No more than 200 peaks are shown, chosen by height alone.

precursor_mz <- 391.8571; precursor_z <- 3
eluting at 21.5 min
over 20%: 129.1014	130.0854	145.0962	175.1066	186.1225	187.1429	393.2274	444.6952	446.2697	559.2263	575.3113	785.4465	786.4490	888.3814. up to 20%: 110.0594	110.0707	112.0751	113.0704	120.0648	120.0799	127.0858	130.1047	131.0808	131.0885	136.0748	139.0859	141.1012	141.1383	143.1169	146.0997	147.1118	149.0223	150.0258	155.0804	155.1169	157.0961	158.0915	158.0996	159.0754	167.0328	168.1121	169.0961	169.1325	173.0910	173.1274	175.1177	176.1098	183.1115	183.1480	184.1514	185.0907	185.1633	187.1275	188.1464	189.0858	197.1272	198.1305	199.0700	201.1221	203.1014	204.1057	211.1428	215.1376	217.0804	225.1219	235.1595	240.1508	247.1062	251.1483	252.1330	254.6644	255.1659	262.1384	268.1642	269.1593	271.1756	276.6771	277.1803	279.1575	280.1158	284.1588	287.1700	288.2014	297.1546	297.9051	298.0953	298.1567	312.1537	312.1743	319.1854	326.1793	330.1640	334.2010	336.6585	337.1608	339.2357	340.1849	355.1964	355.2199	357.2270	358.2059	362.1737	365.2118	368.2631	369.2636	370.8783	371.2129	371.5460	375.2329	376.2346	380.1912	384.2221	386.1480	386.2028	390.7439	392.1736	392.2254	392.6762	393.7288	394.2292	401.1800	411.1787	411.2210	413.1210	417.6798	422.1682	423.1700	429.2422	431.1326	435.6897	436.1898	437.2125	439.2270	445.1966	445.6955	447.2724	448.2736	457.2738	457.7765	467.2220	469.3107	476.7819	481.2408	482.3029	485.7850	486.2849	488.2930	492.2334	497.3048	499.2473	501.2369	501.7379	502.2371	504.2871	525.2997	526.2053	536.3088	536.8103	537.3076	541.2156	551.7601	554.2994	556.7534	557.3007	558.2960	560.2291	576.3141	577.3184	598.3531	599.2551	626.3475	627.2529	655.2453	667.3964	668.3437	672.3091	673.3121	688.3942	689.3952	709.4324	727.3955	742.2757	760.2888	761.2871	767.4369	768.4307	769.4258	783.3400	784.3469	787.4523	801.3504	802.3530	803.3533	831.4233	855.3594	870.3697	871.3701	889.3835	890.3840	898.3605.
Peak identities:
m/z 147.1118: y(1)
m/z 262.1384: y(2)
m/z 422.1682: y(3)
m/z 559.2263: y(4)
m/z 280.1158: y(4) 2+
m/z 672.3091: y(5)
m/z 336.6585: y(5) 2+
m/z 801.3504: y(6)
m/z 401.1800: y(6) 2+
m/z 888.3814: y(7)
m/z 444.6952: y(7) 2+
m/z 501.2369: y(8) 2+
m/z 551.7601: y(9) 2+
m/z 173.0910: b(2)
m/z 129.1014: y(1)-H2O
m/z 130.0854: y(1)-NH3
m/z 541.2156: y(4)-H2O
m/z 783.3400: y(6)-H2O
m/z 870.3697: y(7)-H2O
m/z 435.6897: y(7)-H2O 2+
m/z 492.2334: y(8)-H2O 2+
m/z 155.0804: b(2)-H2O
m/z 268.1642: b(3)-H2O
m/z 355.1964: b(4)-H2O
m/z 145.0962: a(2)
m/z 312.1537: internal LSE-H2O
m/z 330.1640: internal LSE
m/z 380.1912: internal ELH
m/z 411.1787: internal LHC[Carbamidomethyl]
m/z 413.1210: internal HC[Carbamidomethyl]D
m/z 467.2220: internal SELH
m/z 526.2053: internal LHC[Carbamidomethyl]D
m/z 110.0707: H immonium
m/z 130.1047: y(1)-H2O iso1
m/z 131.0885: y(1)-NH3 iso1
m/z 146.0997: a(2) iso1
m/z 337.1608: y(5) 2+ iso1
m/z 423.1700: y(3) iso1
m/z 436.1898: y(7)-H2O 2+ iso1
m/z 445.1966: y(7) 2+ iso1
m/z 445.6955: y(7) 2+ iso2
m/z 501.7379: y(8) 2+ iso1
m/z 502.2371: y(8) 2+ iso2
m/z 560.2291: y(4) iso1
m/z 673.3121: y(5) iso1
m/z 784.3469: y(6)-H2O iso1
m/z 802.3530: y(6) iso1
m/z 803.3533: y(6) iso2
m/z 871.3701: y(7)-H2O iso1
m/z 889.3835: y(7) iso1
m/z 890.3840: y(7) iso2
Possible identities:
#1 ATLSELHC[Carbamidomethyl]DK (prob. 0.99)
Modified residues: carbamidomethylation on C8
Formula: C48H80N14O18S
Monoisotopic mass: 1172.5496 Da
Precursor mass error: -0.1 ppm
Cleavages seen: 9 of 9
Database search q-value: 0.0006
Protein: Hemoglobin subunit beta (HBB, P68871)
Position in protein: 87-96
Taxon: Homo sapiens
Observed mass: 1172.549 Da

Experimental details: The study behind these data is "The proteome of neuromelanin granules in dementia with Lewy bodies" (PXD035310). The sample analysed here came from Homo sapiens. Digestion was done with trypsin. Instrument: Orbitrap Fusion Lumos, HCD.